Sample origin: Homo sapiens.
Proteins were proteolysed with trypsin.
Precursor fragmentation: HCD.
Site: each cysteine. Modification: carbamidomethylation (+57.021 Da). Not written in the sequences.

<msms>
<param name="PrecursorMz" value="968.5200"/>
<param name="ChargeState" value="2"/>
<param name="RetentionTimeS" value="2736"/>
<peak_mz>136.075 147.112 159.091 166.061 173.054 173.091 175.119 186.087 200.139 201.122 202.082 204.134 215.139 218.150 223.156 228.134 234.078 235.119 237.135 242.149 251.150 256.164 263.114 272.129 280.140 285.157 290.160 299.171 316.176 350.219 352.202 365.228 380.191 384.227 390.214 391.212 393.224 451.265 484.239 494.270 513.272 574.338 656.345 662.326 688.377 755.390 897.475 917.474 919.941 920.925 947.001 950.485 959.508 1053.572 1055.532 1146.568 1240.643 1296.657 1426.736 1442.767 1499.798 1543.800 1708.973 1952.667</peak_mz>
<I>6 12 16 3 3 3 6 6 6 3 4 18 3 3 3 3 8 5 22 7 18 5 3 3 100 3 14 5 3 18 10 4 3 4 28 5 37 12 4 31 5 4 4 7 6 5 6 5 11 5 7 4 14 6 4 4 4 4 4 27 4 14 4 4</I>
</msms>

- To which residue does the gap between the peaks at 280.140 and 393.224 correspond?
  The interval measures 113.084 and matches leucine or isoleucine (L/I), residue mass 113.084.

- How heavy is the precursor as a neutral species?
  Evaluating 2 × (m/z − 1.00728) gives 1935.025 Da.

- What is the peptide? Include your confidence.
  1. (+43.01)-VHLTPEEKTAVNALWGK (high)

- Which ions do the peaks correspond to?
  147.112: y1 | 204.134: y2 | 390.214: y3 | 574.338: y5 | 688.377: y6 | 1442.767: y13 | 1543.800: y14 | 897.475: y16++ | 280.140: b2 | 393.224: b3 | 494.270: b4 | 365.228: a3 | 959.508: precursor-H2O++ | 173.091: int TA | 186.087: int NA | 215.139: int LT | 223.156: int HL-CO | 251.150: int HL | 285.157: int AVN | 299.171: int NAL | 484.239: int PEEK | 159.091: imm. W

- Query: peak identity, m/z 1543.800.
  The peak at m/z 1543.800 belongs to y14, i.e. the last 14 residues (TPEEKTAVNALWGK), charge 1+.

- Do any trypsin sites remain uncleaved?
  The sequence shows 1: after K8.

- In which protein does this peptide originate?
  Hemoglobin subunit delta (HBD, P02042), residues 2 to 18.

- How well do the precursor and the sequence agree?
  The expected m/z is 968.5180, making the error +2.1 ppm.